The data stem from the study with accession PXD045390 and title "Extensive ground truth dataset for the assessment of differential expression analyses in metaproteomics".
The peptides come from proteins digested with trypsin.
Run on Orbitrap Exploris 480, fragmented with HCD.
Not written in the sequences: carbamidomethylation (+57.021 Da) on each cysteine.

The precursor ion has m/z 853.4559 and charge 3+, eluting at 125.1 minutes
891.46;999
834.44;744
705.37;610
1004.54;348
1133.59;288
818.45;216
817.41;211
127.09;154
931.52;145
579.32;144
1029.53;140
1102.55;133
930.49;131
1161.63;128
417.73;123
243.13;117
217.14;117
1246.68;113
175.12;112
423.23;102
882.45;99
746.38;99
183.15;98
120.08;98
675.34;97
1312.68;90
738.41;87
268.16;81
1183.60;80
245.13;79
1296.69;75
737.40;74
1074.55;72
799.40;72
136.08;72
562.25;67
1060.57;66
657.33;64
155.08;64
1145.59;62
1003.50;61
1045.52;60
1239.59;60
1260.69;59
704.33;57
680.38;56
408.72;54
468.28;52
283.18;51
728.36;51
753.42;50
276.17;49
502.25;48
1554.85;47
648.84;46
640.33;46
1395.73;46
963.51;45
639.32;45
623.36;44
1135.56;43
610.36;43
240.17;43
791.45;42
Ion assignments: y1 = 175.12, y2 = 276.17, y3 = 423.23, y5 = 579.32, y6 = 680.38, y7 = 737.40, y8 = 834.44, y8^2 = 417.73, y9 = 891.46, y10 = 1004.54, y11 = 1133.59, y12 = 1246.68, b2 = 245.13, b5 = 562.25, b6 = 675.34, b7 = 746.38, b8 = 817.41, b9 = 930.49, b10 = 1045.52, b11 = 1102.55, b13 = 1312.68, y8-18^2 = 408.72, b6-18 = 657.33, b7-18 = 728.36, b8-18 = 799.40, a2 = 217.14, a11 = 1074.55, GP-28 internal = 127.09, GP internal = 155.08, EI internal = 243.13, GPI internal = 268.16, imm(F) = 120.08
Putative peptide: IMTSEIAALDGPIIELGPGTGVFTR
ID confidence: almost certain, 99%
Formula: C114H188N28O36S
Calculated monoisotopic mass: 2557.3462 Da
Precursor mass error: -0.1 ppm
Cleavages seen: 19 of 24
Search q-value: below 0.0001